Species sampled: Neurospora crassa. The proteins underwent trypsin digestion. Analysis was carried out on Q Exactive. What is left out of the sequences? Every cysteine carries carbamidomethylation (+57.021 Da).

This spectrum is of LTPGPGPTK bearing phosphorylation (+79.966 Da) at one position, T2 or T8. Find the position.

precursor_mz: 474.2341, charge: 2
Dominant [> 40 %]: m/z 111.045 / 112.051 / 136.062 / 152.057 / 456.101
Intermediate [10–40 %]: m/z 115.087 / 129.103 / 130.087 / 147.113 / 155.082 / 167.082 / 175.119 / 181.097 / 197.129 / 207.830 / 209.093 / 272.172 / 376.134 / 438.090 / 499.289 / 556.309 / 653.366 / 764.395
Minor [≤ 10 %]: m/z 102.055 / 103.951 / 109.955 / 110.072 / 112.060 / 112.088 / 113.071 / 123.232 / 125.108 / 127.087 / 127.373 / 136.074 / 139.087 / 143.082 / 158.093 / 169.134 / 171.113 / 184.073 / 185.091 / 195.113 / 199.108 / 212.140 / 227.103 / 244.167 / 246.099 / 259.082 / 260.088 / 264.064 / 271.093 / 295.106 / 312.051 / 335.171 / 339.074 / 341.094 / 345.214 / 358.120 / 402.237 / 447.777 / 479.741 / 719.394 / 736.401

Ion(s) y5 at 499.289, y6 at 556.309 and y7 at 653.366: match for T2, no match for T8. Site: T2. Peptide: LT[+79.9663]PGPGPTK.

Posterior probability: 99%
Peak labels: y1-H2O at 129.10, y1-NH3 at 130.09, y1 at 147.11, b2-H3PO4 at 197.13, b2 at 295.11, y3 at 345.21, y4 at 402.24, y5 at 499.29, y6 at 556.31, y7 at 653.37, y8-H3PO4 at 736.40